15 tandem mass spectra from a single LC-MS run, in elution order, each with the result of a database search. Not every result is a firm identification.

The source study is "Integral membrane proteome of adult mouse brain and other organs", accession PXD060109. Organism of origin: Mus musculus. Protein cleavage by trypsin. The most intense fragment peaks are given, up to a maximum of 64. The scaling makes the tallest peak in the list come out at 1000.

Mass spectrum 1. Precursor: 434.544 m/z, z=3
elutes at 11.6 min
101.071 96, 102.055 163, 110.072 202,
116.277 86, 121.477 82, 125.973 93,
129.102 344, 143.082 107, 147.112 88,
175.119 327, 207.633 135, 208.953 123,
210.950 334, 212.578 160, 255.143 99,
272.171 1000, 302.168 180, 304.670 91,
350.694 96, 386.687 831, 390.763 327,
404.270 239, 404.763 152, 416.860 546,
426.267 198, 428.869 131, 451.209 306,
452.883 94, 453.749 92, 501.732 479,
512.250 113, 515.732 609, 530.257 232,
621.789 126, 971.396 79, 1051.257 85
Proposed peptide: RRESQDEEPR
ID confidence: 80%
Runners-up: none of these - 20%
Annotated peaks: 101.071 (imm. Q) | 102.055 (imm. E) | 175.119 (y_1) | 255.143 (y_2-NH3) | 272.171 (y_2) | 386.687 (b_6(2+)) | 428.869 (p-NH3(3+)) | 451.209 (b_7(2+)) | 515.732 (b_8(2+)) | 530.257 (y_4) | 971.396 (y_8-H2O)

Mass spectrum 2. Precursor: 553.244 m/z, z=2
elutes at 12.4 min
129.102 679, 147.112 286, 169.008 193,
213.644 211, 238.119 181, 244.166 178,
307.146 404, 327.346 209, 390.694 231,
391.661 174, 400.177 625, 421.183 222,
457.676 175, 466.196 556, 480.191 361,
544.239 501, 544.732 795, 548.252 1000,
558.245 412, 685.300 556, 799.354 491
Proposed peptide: FREDHNC(cam)K
ID confidence: 65%
Runners-up: none of these - 35%
Annotated peaks: 129.102 (y_1-H2O) | 147.112 (y_1) | 307.146 (y_2) | 391.661 (b_6-NH3(2+)) | 400.177 (b_6(2+)) | 421.183 (y_3) | 480.191 (b_7(2+)) | 544.239 (p-H2O(2+)) | 544.732 (p-NH3(2+)) | 548.252 (b_4) | 558.245 (y_4) | 685.300 (b_5) | 799.354 (b_6)

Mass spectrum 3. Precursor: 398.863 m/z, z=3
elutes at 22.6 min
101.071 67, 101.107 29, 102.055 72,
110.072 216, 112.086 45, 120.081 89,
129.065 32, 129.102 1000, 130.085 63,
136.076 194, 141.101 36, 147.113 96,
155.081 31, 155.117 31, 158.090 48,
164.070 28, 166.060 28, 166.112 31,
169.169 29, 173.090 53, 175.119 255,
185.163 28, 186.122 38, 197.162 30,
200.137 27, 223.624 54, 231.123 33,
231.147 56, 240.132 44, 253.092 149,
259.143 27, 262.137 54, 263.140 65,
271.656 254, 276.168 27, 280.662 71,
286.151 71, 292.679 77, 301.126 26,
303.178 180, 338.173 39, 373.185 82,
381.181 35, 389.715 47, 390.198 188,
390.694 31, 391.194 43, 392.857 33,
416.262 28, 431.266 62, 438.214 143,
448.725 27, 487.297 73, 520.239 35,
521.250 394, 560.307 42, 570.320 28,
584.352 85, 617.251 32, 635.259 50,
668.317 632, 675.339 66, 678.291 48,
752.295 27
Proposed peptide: none found

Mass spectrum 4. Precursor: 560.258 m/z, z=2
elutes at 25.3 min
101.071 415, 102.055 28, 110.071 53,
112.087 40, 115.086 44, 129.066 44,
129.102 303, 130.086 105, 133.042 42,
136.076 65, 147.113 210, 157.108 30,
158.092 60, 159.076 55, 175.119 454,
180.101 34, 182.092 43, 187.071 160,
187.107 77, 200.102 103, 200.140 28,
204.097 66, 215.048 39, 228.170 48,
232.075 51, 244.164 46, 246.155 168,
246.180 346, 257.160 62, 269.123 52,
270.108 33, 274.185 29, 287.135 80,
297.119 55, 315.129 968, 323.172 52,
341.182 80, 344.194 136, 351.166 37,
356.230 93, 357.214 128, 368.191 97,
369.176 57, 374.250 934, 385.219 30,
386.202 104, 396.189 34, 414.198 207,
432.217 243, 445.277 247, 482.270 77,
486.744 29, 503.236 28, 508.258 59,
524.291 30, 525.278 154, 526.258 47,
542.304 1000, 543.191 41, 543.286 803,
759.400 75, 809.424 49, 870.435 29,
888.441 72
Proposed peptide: AC(cam)EGQENAIK
ID confidence: 75%
Runners-up: none of these - 25%
Annotated peaks: 101.071 (imm. Q) | 102.055 (imm. E) | 129.102 (y_1-H2O) | 130.086 (y_1-NH3) | 133.042 (imm. C(cam)) | 147.113 (y_1) | 232.075 (b_2) | 445.277 (y_4) | 759.400 (y_7) | 870.435 (y_8-H2O) | 888.441 (y_8)

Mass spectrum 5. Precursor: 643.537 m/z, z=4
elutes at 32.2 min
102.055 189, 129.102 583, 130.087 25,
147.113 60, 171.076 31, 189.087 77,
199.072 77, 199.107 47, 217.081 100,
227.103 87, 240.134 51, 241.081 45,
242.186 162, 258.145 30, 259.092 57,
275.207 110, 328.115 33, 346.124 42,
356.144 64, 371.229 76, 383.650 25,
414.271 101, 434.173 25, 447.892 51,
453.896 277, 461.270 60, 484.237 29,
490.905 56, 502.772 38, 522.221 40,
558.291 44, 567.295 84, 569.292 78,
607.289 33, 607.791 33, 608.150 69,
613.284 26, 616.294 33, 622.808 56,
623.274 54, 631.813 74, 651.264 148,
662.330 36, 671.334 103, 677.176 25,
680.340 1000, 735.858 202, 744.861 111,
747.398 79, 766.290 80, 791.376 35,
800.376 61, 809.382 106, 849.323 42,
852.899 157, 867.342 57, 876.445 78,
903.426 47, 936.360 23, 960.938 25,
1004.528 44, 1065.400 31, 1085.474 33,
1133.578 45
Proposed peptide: no reliable match

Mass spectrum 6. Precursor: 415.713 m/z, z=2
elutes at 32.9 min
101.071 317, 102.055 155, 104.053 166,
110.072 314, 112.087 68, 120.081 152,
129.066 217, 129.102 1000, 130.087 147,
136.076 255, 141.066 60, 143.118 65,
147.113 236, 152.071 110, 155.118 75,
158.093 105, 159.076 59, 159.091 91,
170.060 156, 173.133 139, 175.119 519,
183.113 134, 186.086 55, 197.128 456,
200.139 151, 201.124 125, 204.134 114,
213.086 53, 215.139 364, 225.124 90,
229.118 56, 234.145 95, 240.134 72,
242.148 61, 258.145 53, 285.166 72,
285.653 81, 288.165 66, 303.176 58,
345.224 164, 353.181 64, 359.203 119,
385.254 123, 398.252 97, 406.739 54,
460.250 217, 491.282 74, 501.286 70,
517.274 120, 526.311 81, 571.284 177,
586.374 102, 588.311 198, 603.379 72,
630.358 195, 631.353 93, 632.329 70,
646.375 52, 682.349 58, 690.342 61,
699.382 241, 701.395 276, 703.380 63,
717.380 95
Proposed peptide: not identified

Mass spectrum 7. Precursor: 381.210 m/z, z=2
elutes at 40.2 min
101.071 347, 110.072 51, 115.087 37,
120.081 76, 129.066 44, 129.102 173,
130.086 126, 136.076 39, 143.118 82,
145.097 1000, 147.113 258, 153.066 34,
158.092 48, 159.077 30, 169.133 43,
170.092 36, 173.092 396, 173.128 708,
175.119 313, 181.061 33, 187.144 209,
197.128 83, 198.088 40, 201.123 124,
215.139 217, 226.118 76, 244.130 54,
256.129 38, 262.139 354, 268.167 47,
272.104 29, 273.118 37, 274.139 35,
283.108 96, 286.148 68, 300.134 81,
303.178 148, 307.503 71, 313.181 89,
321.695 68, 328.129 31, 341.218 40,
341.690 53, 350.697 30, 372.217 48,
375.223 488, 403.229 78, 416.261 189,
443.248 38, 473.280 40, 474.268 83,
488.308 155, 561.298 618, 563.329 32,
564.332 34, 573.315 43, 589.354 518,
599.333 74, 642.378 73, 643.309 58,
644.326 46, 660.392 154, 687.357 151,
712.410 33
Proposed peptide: no confident match

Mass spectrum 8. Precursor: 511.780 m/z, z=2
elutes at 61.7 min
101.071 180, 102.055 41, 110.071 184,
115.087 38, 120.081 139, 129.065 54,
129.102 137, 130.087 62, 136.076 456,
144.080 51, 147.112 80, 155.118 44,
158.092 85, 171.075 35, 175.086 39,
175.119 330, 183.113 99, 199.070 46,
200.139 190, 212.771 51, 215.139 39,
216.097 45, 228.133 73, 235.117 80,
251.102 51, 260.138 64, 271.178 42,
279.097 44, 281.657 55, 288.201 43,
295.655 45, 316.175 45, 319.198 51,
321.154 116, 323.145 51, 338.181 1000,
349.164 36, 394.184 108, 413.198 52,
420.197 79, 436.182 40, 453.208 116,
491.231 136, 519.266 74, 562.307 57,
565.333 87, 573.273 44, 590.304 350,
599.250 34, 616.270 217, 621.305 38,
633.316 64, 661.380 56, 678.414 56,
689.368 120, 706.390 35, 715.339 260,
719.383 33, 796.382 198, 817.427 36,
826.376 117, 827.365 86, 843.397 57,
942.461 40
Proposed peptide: no peptide assigned

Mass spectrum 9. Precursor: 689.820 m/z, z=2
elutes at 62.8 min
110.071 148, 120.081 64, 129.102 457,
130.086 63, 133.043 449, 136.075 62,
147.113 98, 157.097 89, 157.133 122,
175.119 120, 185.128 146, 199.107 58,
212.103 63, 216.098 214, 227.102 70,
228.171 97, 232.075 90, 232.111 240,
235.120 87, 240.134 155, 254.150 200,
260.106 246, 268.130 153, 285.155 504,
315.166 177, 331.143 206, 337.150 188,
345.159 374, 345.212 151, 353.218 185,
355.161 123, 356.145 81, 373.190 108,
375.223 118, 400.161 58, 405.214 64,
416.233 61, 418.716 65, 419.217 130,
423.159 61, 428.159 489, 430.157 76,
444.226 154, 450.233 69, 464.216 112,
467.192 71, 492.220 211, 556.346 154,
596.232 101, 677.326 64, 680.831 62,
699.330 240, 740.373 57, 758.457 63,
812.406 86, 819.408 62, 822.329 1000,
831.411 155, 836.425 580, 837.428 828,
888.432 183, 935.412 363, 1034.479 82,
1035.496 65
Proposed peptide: unassigned

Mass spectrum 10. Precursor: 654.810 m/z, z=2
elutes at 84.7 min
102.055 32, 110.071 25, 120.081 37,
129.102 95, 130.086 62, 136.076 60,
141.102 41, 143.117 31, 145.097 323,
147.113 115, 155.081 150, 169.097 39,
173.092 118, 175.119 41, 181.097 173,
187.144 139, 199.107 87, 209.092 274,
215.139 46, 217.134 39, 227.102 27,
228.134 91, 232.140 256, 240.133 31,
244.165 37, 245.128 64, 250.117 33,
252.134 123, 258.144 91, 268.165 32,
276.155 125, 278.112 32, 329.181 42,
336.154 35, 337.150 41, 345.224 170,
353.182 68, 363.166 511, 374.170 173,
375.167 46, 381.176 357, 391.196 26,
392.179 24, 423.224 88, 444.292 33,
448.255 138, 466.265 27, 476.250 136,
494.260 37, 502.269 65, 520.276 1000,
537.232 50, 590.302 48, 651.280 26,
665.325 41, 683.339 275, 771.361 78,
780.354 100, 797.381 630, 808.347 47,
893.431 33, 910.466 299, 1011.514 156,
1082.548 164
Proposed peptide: no peptide assigned
A peptide near this m/z would explain some peaks: EPATINYPFEK, charge 2, m/z 654.83; its peaks: 147.113 (y_1) | 227.102 (b_2) | 276.155 (y_2) | 423.224 (y_3) | 520.276 (y_4) | 683.339 (y_5) | 797.381 (y_6) | 910.466 (y_7) | 1011.514 (y_8) | 1082.548 (y_9)

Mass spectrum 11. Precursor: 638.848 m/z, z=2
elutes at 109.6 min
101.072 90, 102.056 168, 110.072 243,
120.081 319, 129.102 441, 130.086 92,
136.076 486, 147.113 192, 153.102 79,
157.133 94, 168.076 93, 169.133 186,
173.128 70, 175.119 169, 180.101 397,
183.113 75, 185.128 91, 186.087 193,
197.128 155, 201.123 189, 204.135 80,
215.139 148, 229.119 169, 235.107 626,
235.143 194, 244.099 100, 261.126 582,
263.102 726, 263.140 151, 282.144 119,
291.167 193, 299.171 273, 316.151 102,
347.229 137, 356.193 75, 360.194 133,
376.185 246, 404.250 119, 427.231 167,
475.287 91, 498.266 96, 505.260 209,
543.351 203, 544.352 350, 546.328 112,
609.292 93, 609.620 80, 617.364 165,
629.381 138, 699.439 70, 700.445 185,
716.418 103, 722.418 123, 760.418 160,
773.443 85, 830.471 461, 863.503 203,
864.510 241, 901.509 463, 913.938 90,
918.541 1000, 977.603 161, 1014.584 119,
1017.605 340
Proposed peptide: no reliable match

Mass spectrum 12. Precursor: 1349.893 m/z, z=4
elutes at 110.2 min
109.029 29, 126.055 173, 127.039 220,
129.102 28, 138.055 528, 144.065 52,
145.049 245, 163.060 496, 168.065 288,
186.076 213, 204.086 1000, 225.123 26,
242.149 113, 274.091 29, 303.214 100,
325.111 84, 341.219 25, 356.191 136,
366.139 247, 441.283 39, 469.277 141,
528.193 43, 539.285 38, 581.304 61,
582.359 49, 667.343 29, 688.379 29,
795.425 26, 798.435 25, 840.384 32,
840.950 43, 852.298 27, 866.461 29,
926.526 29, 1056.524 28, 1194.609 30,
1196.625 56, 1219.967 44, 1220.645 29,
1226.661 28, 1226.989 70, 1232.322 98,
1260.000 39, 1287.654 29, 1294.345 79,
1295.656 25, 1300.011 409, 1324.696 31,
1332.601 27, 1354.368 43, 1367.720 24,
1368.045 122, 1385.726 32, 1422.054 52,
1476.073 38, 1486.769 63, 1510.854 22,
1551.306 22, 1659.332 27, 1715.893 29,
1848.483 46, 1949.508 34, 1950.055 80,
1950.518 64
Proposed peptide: none found

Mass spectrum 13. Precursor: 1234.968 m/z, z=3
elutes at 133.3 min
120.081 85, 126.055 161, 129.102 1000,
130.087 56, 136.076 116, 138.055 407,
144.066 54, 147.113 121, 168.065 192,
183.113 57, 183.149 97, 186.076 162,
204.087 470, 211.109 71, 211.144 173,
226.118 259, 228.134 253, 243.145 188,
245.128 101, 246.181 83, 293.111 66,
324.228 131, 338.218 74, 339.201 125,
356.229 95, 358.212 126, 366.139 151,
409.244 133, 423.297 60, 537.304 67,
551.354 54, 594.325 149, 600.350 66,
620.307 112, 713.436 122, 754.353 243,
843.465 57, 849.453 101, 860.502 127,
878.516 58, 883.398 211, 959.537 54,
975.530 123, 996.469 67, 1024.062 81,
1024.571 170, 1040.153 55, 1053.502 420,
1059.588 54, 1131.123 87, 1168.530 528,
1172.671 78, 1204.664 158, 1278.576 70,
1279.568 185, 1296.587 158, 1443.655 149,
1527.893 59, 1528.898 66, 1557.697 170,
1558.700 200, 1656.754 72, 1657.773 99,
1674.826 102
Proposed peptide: none found

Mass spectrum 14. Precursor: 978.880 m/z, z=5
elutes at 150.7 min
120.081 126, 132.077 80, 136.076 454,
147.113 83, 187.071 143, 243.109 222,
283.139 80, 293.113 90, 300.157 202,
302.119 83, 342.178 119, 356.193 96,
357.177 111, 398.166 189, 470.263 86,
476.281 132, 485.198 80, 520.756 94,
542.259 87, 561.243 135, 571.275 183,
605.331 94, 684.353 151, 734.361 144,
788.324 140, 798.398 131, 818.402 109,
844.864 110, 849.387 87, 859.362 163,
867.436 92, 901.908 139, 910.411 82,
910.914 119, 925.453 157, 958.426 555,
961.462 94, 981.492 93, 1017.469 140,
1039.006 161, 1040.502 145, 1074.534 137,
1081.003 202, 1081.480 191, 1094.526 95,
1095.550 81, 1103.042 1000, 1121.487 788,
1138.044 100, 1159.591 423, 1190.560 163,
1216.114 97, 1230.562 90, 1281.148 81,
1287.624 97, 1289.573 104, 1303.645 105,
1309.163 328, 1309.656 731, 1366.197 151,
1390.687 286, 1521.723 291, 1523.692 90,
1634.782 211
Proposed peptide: none found

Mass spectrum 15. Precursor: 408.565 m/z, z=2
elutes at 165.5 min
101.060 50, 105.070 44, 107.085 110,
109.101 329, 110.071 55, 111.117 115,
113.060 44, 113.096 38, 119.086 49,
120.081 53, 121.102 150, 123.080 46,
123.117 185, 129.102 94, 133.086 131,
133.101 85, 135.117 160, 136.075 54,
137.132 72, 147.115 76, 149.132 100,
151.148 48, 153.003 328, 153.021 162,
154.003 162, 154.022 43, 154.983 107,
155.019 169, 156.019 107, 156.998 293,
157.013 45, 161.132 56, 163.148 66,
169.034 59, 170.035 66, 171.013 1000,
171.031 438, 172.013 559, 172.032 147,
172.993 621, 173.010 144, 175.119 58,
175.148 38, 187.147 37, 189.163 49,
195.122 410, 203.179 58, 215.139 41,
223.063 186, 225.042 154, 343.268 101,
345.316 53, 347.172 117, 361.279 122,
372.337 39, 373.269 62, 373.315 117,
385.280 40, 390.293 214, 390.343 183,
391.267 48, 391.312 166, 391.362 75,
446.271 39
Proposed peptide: none found